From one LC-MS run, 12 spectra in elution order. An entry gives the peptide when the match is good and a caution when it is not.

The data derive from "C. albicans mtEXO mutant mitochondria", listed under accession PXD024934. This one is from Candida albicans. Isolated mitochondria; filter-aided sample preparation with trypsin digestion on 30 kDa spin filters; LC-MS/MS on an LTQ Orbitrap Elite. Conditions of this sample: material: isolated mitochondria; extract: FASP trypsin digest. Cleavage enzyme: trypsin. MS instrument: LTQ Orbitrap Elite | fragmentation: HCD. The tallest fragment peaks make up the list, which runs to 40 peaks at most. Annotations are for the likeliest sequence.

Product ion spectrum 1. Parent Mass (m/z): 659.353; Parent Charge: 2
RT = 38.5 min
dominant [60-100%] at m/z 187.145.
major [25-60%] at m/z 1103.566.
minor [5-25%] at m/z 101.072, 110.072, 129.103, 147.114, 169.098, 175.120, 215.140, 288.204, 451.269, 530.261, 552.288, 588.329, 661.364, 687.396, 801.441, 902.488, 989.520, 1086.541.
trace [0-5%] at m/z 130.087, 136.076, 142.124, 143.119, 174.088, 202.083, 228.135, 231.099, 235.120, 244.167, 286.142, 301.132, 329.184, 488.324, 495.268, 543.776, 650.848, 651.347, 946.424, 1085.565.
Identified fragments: y1 +R (175.120), y2 +I (288.204), y3 +Y (451.269), y4 +H (588.329), y5 +V (687.396), y6 +N (801.441), y7 +T (902.488), y8 +S (989.520), y8^2+ (495.268), y9 +N (1103.566), y9^2+ (552.288), b2 +TI (215.140), b3 +N (329.184), y9-H2O (1085.565), y9-NH3 (1086.541), y9-NH3^2+ (543.776), a2 (187.145), NS-CO internal (174.088), NS internal (202.083), IN internal (228.135), HY internal (301.132), H immonium (110.072), Y immonium (136.076)
Suggested sequence: TINSTNVHYIR
Posterior probability: 99%
Calculated mass: 1316.6837 Da; Neutral mass: 1316.691 Da

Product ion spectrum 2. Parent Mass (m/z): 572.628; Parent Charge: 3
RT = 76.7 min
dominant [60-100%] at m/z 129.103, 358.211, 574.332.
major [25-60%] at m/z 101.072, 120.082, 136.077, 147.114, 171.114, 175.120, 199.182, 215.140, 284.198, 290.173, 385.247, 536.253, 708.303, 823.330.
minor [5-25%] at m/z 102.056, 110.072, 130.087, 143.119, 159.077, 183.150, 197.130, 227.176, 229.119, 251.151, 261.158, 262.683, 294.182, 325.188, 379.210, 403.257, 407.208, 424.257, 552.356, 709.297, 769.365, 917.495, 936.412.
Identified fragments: y1 +R (175.120), y3 +MT (407.208), y4 +E (536.253), y6 +GD (708.303), y7 +D (823.330), y8 +L (936.412), b5 (552.356), b3-NH3 (325.188), NPIV internal (424.257), E immonium (102.056)
Suggested sequence: VKNPIVELDGDEMTR
Posterior probability: 99%
Calculated mass: 1714.8560 Da; Neutral mass: 1714.862 Da

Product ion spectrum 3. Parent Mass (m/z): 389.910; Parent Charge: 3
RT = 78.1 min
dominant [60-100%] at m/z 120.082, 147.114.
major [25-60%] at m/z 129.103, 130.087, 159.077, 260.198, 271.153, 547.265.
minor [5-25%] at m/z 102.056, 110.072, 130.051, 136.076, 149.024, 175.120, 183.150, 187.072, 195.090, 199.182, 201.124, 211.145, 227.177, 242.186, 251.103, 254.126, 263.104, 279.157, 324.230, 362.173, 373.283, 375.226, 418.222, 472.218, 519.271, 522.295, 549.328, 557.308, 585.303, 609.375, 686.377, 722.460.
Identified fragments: y1 +K (147.114), y2 +I (260.198), y3 +L (373.283), b2 +DA (187.072), b4 +ER (472.218), b5 +L (585.303), y1-H2O (129.103), y1-NH3 (130.087), y2-H2O (242.186), a2 (159.077), a5 (557.308), LPI internal (324.230), E immonium (102.056)
Suggested sequence: DAERLPILIK
Posterior probability: 99%
Calculated mass: 1166.7023 Da; Neutral mass: 1166.708 Da
Probable co-eluting peptide: NRFEVFDIK/3 at m/z 389.88, with b2 (271.153), y3 (375.226), b3 (418.222), y4 (522.295), b4 (547.265)

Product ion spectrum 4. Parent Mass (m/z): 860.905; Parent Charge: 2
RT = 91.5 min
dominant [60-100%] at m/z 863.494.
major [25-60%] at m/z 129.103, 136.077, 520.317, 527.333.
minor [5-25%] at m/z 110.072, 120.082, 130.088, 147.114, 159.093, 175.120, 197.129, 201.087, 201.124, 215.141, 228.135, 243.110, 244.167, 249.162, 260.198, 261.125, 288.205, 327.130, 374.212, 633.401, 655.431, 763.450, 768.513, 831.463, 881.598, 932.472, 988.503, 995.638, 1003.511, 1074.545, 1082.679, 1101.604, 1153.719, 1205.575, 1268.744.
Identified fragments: y1 +R (175.120), y2 +L (288.205), y7 (831.463), y9 +GD (1003.511), y10 +A (1074.545), y11 +M (1205.575), a2 (215.141)
Suggested sequence: ELDSAMAGDNC[Carbamidomethyl]GVLLR
Posterior probability: 90%
Calculated mass: 1719.7920 Da; Neutral mass: 1719.795 Da

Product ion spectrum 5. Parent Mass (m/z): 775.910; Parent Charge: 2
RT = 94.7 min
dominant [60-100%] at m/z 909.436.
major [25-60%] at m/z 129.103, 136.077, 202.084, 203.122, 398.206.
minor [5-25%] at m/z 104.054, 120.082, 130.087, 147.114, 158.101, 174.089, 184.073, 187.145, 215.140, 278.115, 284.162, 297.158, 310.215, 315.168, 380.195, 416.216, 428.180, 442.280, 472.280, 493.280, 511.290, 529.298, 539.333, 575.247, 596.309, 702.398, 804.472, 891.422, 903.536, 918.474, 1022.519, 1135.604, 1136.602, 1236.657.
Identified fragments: y1 +K (147.114), y5 (596.309), y8 +PSE (909.436), y9 +I (1022.519), y10 +L (1135.604), y11 +T (1236.657), b2 +NS (202.084), b3 +I (315.168), b4 +T (416.216), b5 +L (529.298), y1-H2O (129.103), y1-NH3 (130.087), y8-H2O (891.422), b2-H2O (184.073), b3-H2O (297.158), b4-H2O (398.206), b5-H2O (511.290), a2 (174.089), IT-CO internal (187.145), IT internal (215.140), PSEN internal (428.180), PSENF internal (575.247), F immonium (120.082), y10 isotope (1136.602)
Suggested sequence: NSITLIPSENFTSK
Posterior probability: 99%
Calculated mass: 1549.7988 Da; Neutral mass: 1549.805 Da
Probable co-eluting peptide: MVPTKPM[Oxidation]C[Carbamidomethyl]VEAFTDYPPLGR/3 at m/z 775.71, with y4 (442.280), y5 (539.333), y6 (702.398), y8 (918.474)

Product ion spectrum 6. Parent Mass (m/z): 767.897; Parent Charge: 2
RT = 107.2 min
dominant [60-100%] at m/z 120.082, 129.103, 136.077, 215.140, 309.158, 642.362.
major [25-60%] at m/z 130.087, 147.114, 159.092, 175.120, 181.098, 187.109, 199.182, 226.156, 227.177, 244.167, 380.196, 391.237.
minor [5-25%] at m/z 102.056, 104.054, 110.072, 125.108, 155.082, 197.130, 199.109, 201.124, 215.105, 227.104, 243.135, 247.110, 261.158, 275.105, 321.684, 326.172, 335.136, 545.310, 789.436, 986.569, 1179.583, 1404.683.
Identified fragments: y1 +K (147.114), y2 +P (244.167), y10 (1179.583), b2 +LI (227.177), y1-H2O (129.103), y1-NH3 (130.087), y2-H2O (226.156), y12-NH3 (1404.683), a2 (199.182), NGY internal (335.136), E immonium (102.056), F immonium (120.082), Y immonium (136.077)
Suggested sequence: LIEPELFNGYDPK
Posterior probability: 90%
Calculated mass: 1533.7715 Da; Neutral mass: 1533.779 Da

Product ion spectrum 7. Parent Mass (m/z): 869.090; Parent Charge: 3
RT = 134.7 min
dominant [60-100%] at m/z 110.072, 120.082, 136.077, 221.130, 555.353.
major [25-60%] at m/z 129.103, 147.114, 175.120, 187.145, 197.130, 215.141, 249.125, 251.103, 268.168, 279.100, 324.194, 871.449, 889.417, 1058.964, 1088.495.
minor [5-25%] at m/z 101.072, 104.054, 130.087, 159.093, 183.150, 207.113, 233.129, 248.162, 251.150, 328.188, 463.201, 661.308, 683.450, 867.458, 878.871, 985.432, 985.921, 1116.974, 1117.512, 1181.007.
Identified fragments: y1 +K (147.114), y2 +T (248.162), y7 (889.417), b2 +LT (215.141), y1-H2O (129.103), y1-NH3 (130.087), b2-H2O (197.130), b3-H2O (268.168), a2 (187.145), YS internal (251.103), VLD internal (328.188), M immonium (104.054), H immonium (110.072), F immonium (120.082), Y immonium (136.077)
Suggested sequence: LTALFDSC[Carbamidomethyl]HSGSVLDLPYMYSTK
Posterior probability: 60%
Neutral mass: 2604.248 Da

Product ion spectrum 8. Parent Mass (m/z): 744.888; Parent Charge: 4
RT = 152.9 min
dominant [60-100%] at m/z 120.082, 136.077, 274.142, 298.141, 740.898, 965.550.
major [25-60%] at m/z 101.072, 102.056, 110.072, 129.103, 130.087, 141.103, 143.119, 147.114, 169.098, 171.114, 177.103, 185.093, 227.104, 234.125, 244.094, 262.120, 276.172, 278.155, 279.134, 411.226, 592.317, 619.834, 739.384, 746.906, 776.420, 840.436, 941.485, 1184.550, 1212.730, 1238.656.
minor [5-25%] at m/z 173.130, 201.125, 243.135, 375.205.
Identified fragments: y1 +K (147.114), y2 +M (278.155), y5 +NSI (592.317), y6 +F (739.384), y7 +T (840.436), y8 +T (941.485), b2 +AP (169.098), b3 +E (298.141), b12 (1238.656), b12^2+ (619.834), b14^2+ +LE (740.898), b15^2+ +A (776.420), y1-H2O (129.103), y1-NH3 (130.087), a2 (141.103), LG-CO internal (143.119), LG internal (171.114), SI-CO internal (173.130), SI internal (201.125), PE internal (227.104), FN-CO internal (234.125), LE internal (243.135), DQ internal (244.094), FN internal (262.120), PEAL internal (411.226), Q immonium (101.072), E immonium (102.056), F immonium (120.082)
Suggested sequence: APEALFRPADLGLEAAGIDQTTFNSIMK
Posterior probability: 90%
Calculated mass: 2975.5063 Da; Neutral mass: 2975.523 Da

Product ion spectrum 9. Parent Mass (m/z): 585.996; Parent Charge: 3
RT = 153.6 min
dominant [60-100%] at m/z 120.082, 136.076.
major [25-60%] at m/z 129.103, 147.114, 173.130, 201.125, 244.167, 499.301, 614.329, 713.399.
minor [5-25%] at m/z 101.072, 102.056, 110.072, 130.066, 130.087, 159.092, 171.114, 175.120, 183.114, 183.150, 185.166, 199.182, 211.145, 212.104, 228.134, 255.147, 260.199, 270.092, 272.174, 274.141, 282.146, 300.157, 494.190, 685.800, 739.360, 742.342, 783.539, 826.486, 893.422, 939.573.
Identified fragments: y1 +R (175.120), y2 +P (272.174), y4 +VQ (499.301), y5 +D (614.329), y6 +V (713.399), y7 +I (826.486), y8 +L (939.573), b4 (494.190), y2-NH3 (255.147), Q immonium (101.072), Y immonium (136.076)
Suggested sequence: YTDNPLLLIVDVQPR
Posterior probability: 99%
Calculated mass: 1754.9567 Da; Neutral mass: 1754.966 Da

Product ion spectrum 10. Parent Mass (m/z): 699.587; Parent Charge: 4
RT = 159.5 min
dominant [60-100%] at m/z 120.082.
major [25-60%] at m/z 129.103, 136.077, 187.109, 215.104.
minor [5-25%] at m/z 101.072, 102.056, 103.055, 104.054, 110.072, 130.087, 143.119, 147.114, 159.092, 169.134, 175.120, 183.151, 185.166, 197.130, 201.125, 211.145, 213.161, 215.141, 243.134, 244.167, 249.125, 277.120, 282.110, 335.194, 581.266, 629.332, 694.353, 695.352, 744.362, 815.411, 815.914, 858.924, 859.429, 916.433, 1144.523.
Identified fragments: y1 +K (147.114), y3 +ST (335.194), y5 +FF (629.332), y6 +D (744.362), y10 (1144.523), y14^2+ (815.411), y15^2+ +S (858.924), y16^2+ +D (916.433), b2 +DV (215.104), y1-H2O (129.103), y1-NH3 (130.087), y3-H2O^2+ (159.092), a2 (187.109), PL-CO internal (183.151), VI-CO internal (185.166), PL internal (211.145), VI internal (213.161), IE-CO internal (215.141), IE internal (243.134), TF internal (249.125), E immonium (102.056), F immonium (120.082), y14^2+ isotope (815.914), y15^2+ isotope (859.429)
Suggested sequence: DVIEC[Carbamidomethyl]TFVDSPLFKDEGVDFFSTK
Posterior probability: 90%
Calculated mass: 2794.3048 Da; Neutral mass: 2794.319 Da

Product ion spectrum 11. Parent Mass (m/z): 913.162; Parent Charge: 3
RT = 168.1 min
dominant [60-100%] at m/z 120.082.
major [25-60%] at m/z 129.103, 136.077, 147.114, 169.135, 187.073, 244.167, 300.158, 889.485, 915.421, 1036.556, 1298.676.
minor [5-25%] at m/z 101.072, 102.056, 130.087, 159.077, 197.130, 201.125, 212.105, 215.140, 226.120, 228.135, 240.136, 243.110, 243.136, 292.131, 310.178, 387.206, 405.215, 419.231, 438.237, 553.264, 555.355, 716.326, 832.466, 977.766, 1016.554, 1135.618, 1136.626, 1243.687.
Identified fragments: y1 +K (147.114), y7 (832.466), y8 +G (889.485), y9 +F (1036.556), y10 +V (1135.618), y11 +Y (1298.676), b9 (1016.554), b11 +IN (1243.687), y1-H2O (129.103), y1-NH3 (130.087), b2-H2O (240.136), b4-H2O^2+ (226.120), a1 (102.056), PV-CO internal (169.135), PV internal (197.130), LS internal (201.125), PN internal (212.105), TL internal (215.140), IN internal (228.135), EI internal (243.136), Q immonium (101.072), F immonium (120.082), Y immonium (136.077), y10 isotope (1136.626)
Suggested sequence: EKPNFTLSVINPVYVFGPQAFEIK
Posterior probability: 90%
Calculated mass: 2736.4527 Da; Neutral mass: 2736.464 Da

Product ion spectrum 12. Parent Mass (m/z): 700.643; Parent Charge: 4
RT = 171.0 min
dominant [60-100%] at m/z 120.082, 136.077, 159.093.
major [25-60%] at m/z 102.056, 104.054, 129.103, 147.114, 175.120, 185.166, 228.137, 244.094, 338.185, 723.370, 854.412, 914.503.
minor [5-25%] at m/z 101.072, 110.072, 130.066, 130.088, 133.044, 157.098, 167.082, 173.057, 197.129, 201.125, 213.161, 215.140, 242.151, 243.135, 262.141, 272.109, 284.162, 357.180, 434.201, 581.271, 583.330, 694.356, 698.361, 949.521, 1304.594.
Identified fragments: y1 +K (147.114), y16^2+ (914.503), b2 +IN (228.137), y1-H2O (129.103), y1-NH3 (130.088), y2-NH3^2+ (130.066), b4-H2O (338.185), AGL internal (242.151), PSV internal (284.162), E immonium (102.056), M immonium (104.054), Y immonium (136.077)
Suggested sequence: INAGLYILNPSVIDLIEMRPTSIEK
Posterior probability: 60%
Neutral mass: 2798.543 Da